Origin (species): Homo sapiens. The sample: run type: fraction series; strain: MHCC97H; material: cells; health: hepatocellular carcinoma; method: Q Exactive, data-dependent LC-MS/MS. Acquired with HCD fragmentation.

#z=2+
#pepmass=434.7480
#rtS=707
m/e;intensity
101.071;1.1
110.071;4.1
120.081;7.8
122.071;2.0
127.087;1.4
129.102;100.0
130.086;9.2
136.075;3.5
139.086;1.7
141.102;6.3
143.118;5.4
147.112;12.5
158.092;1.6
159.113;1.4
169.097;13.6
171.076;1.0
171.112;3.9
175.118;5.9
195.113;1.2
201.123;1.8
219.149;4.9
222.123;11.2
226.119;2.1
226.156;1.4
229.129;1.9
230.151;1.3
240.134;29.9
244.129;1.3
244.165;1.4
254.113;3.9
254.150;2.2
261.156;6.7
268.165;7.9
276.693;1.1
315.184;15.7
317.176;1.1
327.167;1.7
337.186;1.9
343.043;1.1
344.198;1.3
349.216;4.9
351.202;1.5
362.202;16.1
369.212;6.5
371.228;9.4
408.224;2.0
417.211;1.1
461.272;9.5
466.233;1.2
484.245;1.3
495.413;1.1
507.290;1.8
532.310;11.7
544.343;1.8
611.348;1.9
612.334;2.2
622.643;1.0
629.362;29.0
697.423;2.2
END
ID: [Gln->pyro-Glu]-QKPAVTNK (prob. 99%)
Molecular formula: C38H65N11O12; Mass error: +0.0 ppm; Matched intensity: 80%; Backbone bonds with an ion: 6 of 7; Protein's organism: Homo sapiens; Observed mass: 867.481 Da
Fragment annotation:
ion	m/z
y1-H2O	129.102
b2	240.134
y6	629.362
y3	362.202
y6++	315.184
internal-PA	169.097
y1	147.112
y5	532.310
b2-H2O	222.123
y4	461.272
y1-NH3	130.086
internal-PAV	268.165
y2	261.156
internal-PAVT	369.212
internal-PA-CO	141.102
internal-AV-CO	143.118
internal-AV	171.112
b5++	254.150
y6-NH3	612.334
b4	408.224
b3	337.186
y6-H2O	611.348
internal-VT	201.123
b5	507.290
internal-KP	226.156
y2-NH3	244.129
Q immonium	101.071